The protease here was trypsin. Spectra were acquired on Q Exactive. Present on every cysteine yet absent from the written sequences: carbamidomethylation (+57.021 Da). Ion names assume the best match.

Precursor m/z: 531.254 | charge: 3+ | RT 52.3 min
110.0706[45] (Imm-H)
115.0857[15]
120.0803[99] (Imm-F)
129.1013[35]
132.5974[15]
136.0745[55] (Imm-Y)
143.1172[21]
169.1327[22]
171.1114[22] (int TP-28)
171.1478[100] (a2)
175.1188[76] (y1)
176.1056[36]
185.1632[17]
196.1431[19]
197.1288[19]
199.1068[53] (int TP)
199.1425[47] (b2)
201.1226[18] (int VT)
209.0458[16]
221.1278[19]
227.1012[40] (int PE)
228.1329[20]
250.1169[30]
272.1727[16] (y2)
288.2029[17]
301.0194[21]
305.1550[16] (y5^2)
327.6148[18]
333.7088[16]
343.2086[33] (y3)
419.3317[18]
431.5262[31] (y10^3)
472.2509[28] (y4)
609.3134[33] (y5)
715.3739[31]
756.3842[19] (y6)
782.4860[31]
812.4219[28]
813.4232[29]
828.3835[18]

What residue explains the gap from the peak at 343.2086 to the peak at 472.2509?
The spacing of 129.0423 matches glutamate (E), whose residue mass is 129.0426.

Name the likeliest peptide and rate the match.
VVTPEYM[+15.9949]FHEAPR
Posterior probability: 0.99